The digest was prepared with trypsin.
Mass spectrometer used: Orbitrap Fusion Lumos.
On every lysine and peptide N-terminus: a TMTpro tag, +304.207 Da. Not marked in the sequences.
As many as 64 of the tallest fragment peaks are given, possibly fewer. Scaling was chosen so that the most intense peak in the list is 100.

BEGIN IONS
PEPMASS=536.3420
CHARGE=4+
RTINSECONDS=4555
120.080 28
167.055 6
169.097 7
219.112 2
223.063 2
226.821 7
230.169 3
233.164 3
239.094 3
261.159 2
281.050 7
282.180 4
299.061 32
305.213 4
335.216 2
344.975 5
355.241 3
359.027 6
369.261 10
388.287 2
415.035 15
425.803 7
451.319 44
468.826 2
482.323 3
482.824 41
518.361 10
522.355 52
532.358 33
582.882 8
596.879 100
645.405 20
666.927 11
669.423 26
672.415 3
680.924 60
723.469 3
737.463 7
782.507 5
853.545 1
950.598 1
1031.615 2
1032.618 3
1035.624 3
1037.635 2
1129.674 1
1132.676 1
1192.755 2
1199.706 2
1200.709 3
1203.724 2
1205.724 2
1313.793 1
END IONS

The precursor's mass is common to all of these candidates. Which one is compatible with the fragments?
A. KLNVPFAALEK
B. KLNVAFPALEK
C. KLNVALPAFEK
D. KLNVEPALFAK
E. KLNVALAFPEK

D, which is KLNVEPALFAK.

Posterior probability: 99%
Fragment ions:
120.08 imm(F)
169.10 int. PA
219.11 int. FA
233.16 int. LF-CO
261.16 int. LF
282.18 int. PAL
305.21 tag ion
335.22 y3 2+
369.26 b1 2+
425.80 b2 2+
451.32 y1
482.82 b3 2+
522.36 y2
532.36 b4 2+
596.88 b5 2+
645.41 b6 2+
669.42 y3
672.42 b7-NH3 2+
680.92 b7 2+
737.46 b8 2+
782.51 y4
853.55 y5
950.60 y6
1192.76 b5